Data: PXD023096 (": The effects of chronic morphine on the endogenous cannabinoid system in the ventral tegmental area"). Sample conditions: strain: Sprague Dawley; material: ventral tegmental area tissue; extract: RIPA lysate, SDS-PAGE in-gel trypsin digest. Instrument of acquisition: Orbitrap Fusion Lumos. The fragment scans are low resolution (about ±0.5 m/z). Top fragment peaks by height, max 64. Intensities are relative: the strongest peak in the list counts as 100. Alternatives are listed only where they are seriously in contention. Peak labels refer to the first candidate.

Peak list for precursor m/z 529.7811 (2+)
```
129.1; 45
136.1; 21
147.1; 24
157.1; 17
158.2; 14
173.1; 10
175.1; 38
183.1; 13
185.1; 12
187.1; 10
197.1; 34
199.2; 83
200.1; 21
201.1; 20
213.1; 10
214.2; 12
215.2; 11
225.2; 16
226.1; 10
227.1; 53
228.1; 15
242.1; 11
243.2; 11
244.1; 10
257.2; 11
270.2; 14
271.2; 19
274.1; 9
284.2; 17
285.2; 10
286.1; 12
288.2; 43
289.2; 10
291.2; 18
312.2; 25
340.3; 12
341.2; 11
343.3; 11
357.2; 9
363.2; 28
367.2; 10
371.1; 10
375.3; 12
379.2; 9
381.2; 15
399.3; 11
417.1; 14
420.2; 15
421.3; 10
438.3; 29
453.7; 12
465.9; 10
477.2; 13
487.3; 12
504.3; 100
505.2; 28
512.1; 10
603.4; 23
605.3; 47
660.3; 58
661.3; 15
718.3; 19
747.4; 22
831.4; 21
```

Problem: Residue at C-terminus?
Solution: Residue: arginine (R).

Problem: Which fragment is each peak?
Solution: 175.1: y1 +R, 288.2: y2 +I, 417.1: y3 +E, 504.3: y4 +S, 603.4: y5 +V, 660.3: y6 +G, 747.4: y7 +S, 225.2: b2 +[-17.0265]-QL, 312.2: b3 +S, 270.2: y2-H2O, 271.2: y2-NH3, 487.3: y4-NH3, 381.2: b4-H2O, 197.1: a2, 284.2: a3, 399.3: b4 or y3-H2O, 505.2: y4 isotope, 661.3: y6 isotope

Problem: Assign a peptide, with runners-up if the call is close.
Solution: [-17.0265]-QLSSGVSEIR
Conf.: firm
Other possibilities: -

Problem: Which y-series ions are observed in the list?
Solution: y1, y2, y3, y4, y5, y6 and y7.

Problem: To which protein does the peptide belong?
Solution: Heat shock protein beta-1 (Hspb1, P42930), residues 84 to 93.

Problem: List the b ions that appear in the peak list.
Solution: b2 and b3.

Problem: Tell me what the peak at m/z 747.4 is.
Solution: m/z 747.4 = y7; the last 7 residues (SGVSEIR), charge 1+.